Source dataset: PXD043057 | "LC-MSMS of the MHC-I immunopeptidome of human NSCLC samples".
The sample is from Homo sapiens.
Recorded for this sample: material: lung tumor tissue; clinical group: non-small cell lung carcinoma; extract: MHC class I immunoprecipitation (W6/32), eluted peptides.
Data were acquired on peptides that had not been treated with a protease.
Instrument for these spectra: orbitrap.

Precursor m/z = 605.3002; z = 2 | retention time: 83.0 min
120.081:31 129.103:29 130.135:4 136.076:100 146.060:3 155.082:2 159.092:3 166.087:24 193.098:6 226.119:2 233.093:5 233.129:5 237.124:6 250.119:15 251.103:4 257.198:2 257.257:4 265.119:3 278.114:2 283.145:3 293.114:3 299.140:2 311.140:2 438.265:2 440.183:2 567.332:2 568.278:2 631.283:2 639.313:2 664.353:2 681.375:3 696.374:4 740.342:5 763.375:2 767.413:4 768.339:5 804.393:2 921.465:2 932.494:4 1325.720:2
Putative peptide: NYKKFYEAF, very high
PTMs: none | Chemical formula: C60H80N12O15 | Monoisotopic mass: 1208.5866 Da | Precursor mass error: -0.6 ppm | Explained intensity: 68% | Bond coverage: 5 of 8 | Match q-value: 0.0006
Peak labels: imm. F at 120.081 | imm. Y at 136.076 | y1 at 166.087 | y2 at 237.124 | a2 at 250.119 | internal-KK at 257.198 | internal-YE-CO at 265.119 | b2 at 278.114 | internal-FY-CO at 283.145 | internal-YE at 293.114 | internal-FY at 311.140 | internal-FYE at 440.183 | internal-YKKF at 567.332 | internal-KFYE at 568.278 | b5-NH3 at 664.353 | b5 at 681.375 | y6 at 804.393 | y7 at 932.494